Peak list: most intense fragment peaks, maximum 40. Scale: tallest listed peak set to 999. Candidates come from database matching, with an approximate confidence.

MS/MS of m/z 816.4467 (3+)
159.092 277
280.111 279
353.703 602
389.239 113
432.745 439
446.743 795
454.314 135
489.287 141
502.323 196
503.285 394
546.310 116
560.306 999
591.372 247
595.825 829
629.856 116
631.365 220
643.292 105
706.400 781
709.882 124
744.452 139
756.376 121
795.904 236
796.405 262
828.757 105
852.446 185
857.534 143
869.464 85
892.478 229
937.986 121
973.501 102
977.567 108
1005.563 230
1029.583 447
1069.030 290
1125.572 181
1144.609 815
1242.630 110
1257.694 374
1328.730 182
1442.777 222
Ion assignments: {"Imm-W": 159.092, "b6++": 353.703, "y3": 389.239, "b7++": 446.743, "b4": 454.314, "y4": 502.323, "b8++": 503.285, "b9++": 560.306, "b5": 591.372, "b10++": 595.825, "y5": 631.365, "b6": 706.400, "b12++": 709.882, "y6": 744.452, "b14++": 795.904, "b14++ iso1": 796.405, "b15++": 852.446, "y7": 857.534, "b7": 892.478, "b17++": 973.501, "a8": 977.567, "b8": 1005.563, "y9": 1029.583, "y10": 1144.609, "y11": 1257.694, "y12": 1328.730, "y13": 1442.777}
Peptide: RLIAHDWLNALDGDLIELLEK
P(correct): 99%
Formula: C111H179N29O33 | Precursor mass error: -1.5 ppm | Matched intensity: 81% | Neutral mass: 2446.318 Da

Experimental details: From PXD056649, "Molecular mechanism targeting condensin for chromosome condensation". Origin (species): Saccharomyces cerevisiae. The sample: material: recombinant Sgo1 (350-590) with Ycg1 (6-932, delta 499-555)-Brn1 (384-529); treatment: BS3 crosslinking; extract: gel band, trypsin digest. Enzyme used for proteolysis: trypsin. The instrument used was Orbitrap Fusion Lumos.